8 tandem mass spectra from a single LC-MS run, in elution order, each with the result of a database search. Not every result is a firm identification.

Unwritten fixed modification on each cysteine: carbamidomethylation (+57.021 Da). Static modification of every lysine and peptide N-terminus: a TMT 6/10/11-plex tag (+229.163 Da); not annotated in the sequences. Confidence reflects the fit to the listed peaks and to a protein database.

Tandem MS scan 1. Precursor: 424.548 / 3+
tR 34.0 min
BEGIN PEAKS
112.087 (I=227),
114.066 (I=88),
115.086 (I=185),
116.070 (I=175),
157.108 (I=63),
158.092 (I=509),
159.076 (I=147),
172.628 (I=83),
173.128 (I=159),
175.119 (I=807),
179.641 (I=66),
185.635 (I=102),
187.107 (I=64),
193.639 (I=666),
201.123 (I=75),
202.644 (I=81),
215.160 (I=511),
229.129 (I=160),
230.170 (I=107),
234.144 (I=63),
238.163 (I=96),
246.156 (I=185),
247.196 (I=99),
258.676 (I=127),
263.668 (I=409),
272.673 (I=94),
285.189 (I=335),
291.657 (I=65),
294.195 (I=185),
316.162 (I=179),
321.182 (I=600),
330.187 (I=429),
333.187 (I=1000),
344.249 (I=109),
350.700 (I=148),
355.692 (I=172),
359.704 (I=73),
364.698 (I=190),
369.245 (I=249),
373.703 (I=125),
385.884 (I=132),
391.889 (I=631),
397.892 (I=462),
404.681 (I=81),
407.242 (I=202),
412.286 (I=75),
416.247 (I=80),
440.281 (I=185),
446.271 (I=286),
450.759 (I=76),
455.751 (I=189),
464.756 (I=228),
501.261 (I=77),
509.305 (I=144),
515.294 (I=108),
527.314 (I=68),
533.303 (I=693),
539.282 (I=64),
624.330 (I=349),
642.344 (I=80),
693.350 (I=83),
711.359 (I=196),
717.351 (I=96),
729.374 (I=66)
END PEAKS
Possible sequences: {"RAS(+79.97)DSLSAR": "85%", "RASDS(+79.97)LSAR": "10%"}
Same sequence; the site is what is uncertain.
Protein's organism: Homo sapiens; Order not fixed by the main ion series: A2-D4
Fragment matches for the first candidate: 112.087 Imm-R-NH3 | 157.108 y(1)-H2O | 158.092 y(1)-NH3 | 159.076 SA internal | 173.128 SL-CO internal | 175.119 y(1) | 193.639 b(1)(2+) | 201.123 SL internal | 229.129 y(2)-NH3 | 230.170 cleaved tag | 246.156 y(2) | 263.668 b(3)-H3PO4(2+) | 316.162 y(3)-NH3 | 321.182 b(4)-H3PO4(2+) | 333.187 y(3) | 364.698 b(5)-H3PO4(2+) | 391.889 precursor-H3PO4(3+) | 404.681 b(5)-H2O(2+) | 440.281 b(2)-NH3 | 446.271 y(4) | 464.756 b(7)-H3PO4(2+) | 515.294 y(5)-H2O | 533.303 y(5) | 717.351 y(7)-H3PO4

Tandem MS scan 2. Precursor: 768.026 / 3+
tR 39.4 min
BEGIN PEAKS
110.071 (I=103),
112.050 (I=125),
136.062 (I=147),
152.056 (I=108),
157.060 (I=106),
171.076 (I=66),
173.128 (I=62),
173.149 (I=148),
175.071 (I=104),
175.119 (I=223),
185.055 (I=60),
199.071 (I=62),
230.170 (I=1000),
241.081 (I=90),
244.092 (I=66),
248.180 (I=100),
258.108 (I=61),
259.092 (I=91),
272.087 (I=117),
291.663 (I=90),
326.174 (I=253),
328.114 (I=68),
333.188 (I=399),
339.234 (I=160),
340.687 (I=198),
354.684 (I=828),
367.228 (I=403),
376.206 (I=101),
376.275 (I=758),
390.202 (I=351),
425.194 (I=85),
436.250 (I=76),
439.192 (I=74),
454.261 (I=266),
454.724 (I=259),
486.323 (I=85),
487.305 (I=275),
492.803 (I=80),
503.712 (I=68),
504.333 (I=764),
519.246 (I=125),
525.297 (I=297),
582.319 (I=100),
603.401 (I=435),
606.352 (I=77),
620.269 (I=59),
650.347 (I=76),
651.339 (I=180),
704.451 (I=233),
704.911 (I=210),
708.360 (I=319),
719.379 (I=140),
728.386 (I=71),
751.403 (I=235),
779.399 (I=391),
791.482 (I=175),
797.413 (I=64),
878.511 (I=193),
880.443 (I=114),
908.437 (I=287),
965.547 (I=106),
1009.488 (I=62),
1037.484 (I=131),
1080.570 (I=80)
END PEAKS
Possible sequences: {"HSAGS(+79.97)GAEESNSSSTVQK with an M+1 precursor": "99%"}
Protein's organism: Homo sapiens; Order not fixed by the main ion series: S5-A7, E9-N11
Fragment matches: 110.071 Imm-H | 157.060 SS-H2O internal | 175.071 SS internal | 230.170 cleaved tag | 241.081 EE-H2O internal | 258.108 GAE internal | 259.092 EE internal | 291.663 b(4)(2+) | 326.174 b(5)-H3PO4(2+) | 339.234 a(1) | 354.684 b(6)-H3PO4(2+) | 367.228 b(1) | 376.275 y(1) | 390.202 b(7)-H3PO4(2+) | 436.250 b(2)-H2O | 439.192 b(7)(2+) | 454.261 b(2) | 454.724 b(8)-H3PO4(2+) | 486.323 y(2)-H2O | 487.305 y(2)-NH3 | 503.712 b(8)(2+) | 504.333 y(2) | 519.246 b(9)-H3PO4(2+) | 525.297 b(3) | 582.319 b(4) | 603.401 y(3) | 651.339 b(5)-H3PO4 | 704.451 y(4) | 708.360 b(6)-H3PO4 | 779.399 b(7)-H3PO4 | 791.482 y(5) | 878.511 y(6) | 908.437 b(8)-H3PO4 | 965.547 y(7) | 1037.484 b(9)-H3PO4

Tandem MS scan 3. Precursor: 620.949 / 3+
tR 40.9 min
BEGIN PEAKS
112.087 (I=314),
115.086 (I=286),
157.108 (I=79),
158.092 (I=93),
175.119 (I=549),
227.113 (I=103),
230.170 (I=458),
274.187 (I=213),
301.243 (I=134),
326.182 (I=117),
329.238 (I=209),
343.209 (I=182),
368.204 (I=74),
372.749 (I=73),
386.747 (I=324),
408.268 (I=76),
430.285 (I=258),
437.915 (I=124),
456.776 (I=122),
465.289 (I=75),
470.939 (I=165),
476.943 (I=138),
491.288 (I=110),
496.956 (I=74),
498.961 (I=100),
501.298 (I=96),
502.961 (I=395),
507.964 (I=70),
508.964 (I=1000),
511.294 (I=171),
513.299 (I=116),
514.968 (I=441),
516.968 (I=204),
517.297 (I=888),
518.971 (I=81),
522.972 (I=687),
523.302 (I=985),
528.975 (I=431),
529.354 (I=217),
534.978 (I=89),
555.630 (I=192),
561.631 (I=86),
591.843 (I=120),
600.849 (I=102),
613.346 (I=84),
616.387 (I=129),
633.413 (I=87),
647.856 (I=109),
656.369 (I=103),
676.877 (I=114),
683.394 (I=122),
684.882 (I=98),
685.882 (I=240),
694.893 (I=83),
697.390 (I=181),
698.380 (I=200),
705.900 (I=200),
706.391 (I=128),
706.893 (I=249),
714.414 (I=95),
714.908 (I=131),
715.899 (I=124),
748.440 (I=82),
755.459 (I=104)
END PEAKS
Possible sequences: {"VTVSRAS(+79.97)S(+79.97)SRS(+79.97)VR": "45%", "VTVSRAS(+79.97)SS(+79.97)RS(+79.97)VR": "40%", "VTVSRASS(+79.97)S(+79.97)RS(+79.97)VR": "10%"}
Same sequence; the site is what is uncertain.
Protein's organism: Homo sapiens
Fragment matches for the first candidate: 112.087 Imm-R-NH3 | 157.108 y(1)-H2O | 158.092 y(1)-NH3 | 175.119 y(1) | 230.170 cleaved tag | 274.187 y(2) | 301.243 a(1) | 329.238 b(1) | 343.209 y(3)-H3PO4 | 386.747 b(5)(2+) | 430.285 b(2) | 456.776 b(7)-H3PO4(2+) | 529.354 b(3) | 616.387 b(4) | 755.459 b(5)-NH3

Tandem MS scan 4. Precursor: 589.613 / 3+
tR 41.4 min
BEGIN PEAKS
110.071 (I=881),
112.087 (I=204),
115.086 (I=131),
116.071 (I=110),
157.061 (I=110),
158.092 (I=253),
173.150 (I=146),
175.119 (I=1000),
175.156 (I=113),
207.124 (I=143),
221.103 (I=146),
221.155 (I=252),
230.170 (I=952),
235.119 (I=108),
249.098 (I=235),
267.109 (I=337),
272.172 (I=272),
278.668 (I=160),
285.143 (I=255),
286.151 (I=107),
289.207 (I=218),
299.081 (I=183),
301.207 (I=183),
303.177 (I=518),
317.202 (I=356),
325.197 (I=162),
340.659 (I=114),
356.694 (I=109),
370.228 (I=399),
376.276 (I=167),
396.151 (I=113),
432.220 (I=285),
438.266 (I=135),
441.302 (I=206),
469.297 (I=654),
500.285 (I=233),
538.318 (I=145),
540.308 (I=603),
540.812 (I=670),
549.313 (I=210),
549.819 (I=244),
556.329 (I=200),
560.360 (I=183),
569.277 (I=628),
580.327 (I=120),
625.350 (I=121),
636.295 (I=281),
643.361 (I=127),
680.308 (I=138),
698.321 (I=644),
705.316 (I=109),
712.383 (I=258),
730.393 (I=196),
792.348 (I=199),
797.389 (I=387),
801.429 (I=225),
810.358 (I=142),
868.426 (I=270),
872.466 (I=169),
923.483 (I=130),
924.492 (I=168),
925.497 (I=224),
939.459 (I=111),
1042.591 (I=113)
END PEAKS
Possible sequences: {"AS(+79.97)VSSSAAVEHEQR": "99%"}
Protein's organism: Homo sapiens; Order not fixed by the main ion series: S2-S6
Fragment matches: 110.071 Imm-H | 112.087 Imm-R-NH3 | 158.092 y(1)-NH3 | 175.119 y(1) | 230.170 cleaved tag | 249.098 EH-H2O internal | 267.109 EH internal | 285.143 y(4)(2+) | 286.151 y(2)-NH3 | 301.207 b(1) | 303.177 y(2) | 340.659 y(5)-H2O(2+) | 370.228 b(2)-H3PO4 | 396.151 EHE internal | 432.220 y(3) | 469.297 b(3)-H3PO4 | 556.329 b(4)-H3PO4 | 569.277 y(4) | 636.295 b(4)-H2O | 643.361 b(5)-H3PO4 | 680.308 y(5)-H2O | 698.321 y(5) | 730.393 b(6)-H3PO4 | 797.389 y(6) | 801.429 b(7)-H3PO4 | 810.358 b(6)-H2O | 868.426 y(7) | 872.466 b(8)-H3PO4 | 939.459 y(8)

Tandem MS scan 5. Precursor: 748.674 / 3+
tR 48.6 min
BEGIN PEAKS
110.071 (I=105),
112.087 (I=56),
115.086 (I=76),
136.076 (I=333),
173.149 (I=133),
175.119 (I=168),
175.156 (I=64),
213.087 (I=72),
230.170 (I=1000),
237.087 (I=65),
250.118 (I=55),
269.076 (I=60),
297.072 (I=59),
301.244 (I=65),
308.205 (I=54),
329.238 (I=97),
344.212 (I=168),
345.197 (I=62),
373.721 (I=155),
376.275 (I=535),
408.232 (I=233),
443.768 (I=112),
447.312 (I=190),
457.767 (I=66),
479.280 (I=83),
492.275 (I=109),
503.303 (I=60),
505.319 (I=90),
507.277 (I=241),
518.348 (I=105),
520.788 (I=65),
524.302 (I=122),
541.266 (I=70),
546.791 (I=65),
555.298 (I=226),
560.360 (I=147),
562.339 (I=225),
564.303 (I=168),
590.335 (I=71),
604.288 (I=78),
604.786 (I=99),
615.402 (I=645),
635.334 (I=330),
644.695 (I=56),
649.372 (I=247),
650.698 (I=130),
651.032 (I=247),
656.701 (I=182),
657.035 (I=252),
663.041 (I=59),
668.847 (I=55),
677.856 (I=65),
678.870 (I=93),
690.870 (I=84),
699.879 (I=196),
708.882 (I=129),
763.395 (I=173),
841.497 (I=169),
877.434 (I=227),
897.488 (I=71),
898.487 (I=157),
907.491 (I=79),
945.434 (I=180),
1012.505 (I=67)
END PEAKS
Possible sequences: {"VSSSRS(+79.97)VS(+79.97)GS(+79.97)PEPAAK": "95%"}
Protein's organism: Homo sapiens; Order not fixed by the main ion series: S6-V7, S8-S10, P11-E12
Fragment matches: 112.087 Imm-R-NH3 | 230.170 cleaved tag | 301.244 a(1) | 308.205 y(4)(2+) | 329.238 b(1) | 373.721 b(5)(2+) | 376.275 y(1) | 408.232 b(6)-H3PO4(2+) | 447.312 y(2) | 457.767 b(7)-H3PO4(2+) | 503.303 b(3) | 518.348 y(3) | 541.266 b(8)-H3PO4(2+) | 562.339 a(4) | 590.335 b(4) | 615.402 y(4) | 841.497 y(6) | 1012.505 b(7)

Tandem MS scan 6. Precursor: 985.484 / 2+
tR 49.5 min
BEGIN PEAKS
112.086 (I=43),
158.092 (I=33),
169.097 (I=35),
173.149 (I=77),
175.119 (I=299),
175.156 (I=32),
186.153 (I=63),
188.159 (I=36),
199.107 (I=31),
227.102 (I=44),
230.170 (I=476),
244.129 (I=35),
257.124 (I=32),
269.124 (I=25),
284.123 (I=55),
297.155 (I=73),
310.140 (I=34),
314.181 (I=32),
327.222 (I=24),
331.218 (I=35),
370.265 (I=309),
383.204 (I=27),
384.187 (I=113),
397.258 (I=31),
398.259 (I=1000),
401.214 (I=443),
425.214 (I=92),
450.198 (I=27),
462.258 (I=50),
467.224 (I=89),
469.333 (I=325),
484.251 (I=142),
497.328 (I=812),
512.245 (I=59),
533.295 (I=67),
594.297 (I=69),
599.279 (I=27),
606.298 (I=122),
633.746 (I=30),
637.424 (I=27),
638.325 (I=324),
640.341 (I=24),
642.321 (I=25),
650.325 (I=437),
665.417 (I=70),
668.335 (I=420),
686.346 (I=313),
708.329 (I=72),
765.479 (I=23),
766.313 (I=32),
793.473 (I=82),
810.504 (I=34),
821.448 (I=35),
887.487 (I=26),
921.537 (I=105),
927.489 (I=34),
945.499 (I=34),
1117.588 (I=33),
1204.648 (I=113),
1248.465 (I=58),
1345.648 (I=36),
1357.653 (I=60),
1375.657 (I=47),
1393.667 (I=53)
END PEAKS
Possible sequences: {"PAVPAQQPADPST(+79.97)PER": "95%"}
Protein's organism: Homo sapiens; Order not fixed by the main ion series: P4-A5, P8-D10, P11-T13, P14-E15
Fragment matches: 112.086 Imm-R-NH3 | 158.092 y(1)-NH3 | 169.097 PA internal | 175.119 y(1) | 199.107 PE-CO internal | 227.102 PE internal | 230.170 cleaved tag | 257.124 QQ internal | 284.123 PAD internal | 297.155 PAQ internal | 327.222 b(1) | 370.265 a(2) | 383.204 y(3)-H2O | 384.187 y(3)-NH3 | 398.259 b(2) | 401.214 y(3) | 425.214 PAQQ internal | 469.333 a(3) | 484.251 y(4)-H3PO4 | 497.328 b(3) | 637.424 a(5) | 665.417 b(5) | 668.335 y(6)-H3PO4 | 765.479 a(6) | 766.313 y(6) | 793.473 b(6) | 921.537 b(7) | 1204.648 b(10) | 1375.657 y(13)-H3PO4

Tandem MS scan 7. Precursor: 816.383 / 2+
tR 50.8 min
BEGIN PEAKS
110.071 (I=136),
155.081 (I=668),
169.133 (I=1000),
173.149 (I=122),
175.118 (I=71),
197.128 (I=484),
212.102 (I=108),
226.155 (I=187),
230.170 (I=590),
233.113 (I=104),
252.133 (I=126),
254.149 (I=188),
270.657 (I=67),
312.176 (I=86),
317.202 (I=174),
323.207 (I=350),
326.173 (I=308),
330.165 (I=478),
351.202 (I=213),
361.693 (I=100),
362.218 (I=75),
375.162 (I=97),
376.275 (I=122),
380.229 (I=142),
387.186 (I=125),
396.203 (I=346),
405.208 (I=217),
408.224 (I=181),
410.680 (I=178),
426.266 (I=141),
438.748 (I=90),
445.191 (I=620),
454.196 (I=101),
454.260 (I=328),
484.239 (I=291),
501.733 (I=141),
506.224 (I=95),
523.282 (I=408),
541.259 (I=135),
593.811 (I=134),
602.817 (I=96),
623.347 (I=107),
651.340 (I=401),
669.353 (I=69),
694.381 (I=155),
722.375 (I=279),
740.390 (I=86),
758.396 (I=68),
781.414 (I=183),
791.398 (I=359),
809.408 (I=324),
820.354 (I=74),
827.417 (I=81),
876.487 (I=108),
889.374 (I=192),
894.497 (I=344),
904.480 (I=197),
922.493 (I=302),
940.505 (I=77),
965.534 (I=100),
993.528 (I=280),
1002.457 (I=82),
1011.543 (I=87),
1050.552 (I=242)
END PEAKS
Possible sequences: {"SHS(+79.97)QASLAGPGPVD": "99%"}
Protein's organism: Homo sapiens; Order not fixed by the main ion series: S3-A5, S6-A8, V13-D14
Fragment matches: 110.071 Imm-H | 212.102 GPG internal | 230.170 cleaved tag | 233.113 y(2) | 252.133 PGP internal | 254.149 GPV internal | 317.202 b(1) | 330.165 y(3) | 351.202 PGPV internal | 387.186 y(4) | 426.266 a(2) | 454.260 b(2) | 484.239 y(5) | 501.733 b(7)-H2O(2+) | 523.282 b(3)-H3PO4 | 541.259 y(6) | 602.817 b(11)-H3PO4(2+) | 651.340 b(4)-H3PO4 | 722.375 b(5)-H3PO4 | 809.408 b(6)-H3PO4 | 820.354 b(5) | 889.374 b(6)-H2O | 922.493 b(7)-H3PO4 | 993.528 b(8)-H3PO4 | 1002.457 b(7)-H2O | 1050.552 b(9)-H3PO4

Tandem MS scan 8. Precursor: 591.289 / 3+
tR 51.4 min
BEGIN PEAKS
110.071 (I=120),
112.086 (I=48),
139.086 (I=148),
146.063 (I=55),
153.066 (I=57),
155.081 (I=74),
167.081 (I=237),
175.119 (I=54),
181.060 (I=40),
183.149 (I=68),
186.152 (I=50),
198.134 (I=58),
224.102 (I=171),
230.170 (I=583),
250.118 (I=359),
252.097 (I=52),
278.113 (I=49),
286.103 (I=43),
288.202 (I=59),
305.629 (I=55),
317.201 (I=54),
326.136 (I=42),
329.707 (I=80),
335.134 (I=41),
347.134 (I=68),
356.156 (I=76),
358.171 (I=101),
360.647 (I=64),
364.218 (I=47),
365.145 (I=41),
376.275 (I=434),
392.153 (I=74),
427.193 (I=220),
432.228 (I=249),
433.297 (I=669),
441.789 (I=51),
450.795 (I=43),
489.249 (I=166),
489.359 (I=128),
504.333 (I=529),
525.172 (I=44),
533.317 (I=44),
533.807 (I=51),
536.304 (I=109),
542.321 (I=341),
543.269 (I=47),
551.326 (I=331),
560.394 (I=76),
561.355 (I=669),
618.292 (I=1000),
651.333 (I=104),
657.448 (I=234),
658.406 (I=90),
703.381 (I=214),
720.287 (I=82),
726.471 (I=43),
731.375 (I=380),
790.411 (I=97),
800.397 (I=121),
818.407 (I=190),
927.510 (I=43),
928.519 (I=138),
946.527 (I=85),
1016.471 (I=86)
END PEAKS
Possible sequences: {"SN(+0.98)GELS(+79.97)ESPGAGK": "65%"}
Fragment matches: 155.081 PG internal | 230.170 cleaved tag | 317.201 b(1) | 329.707 y(5)(2+) | 364.218 y(6)-H2O(2+) | 376.275 y(1) | 432.228 b(2) | 433.297 y(2) | 489.249 b(3) | 504.333 y(3) | 561.355 y(4) | 618.292 b(4) | 658.406 y(5) | 703.381 a(5) | 731.375 b(5) | 800.397 b(6)-H3PO4 | 1016.471 b(8)-H3PO4

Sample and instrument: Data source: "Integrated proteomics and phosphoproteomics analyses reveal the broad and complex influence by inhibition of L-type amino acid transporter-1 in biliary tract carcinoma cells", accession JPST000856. Sample species: Homo sapiens. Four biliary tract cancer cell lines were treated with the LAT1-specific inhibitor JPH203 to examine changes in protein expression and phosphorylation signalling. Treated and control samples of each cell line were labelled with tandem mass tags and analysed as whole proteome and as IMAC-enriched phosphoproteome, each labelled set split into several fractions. Recorded for this sample: strain: HuCCT1; material: biliary tract cancer cells; extract: IMAC phosphopeptide enrichment. Proteins were subjected to digestion with trypsin. Acquisition was done on Q Exactive.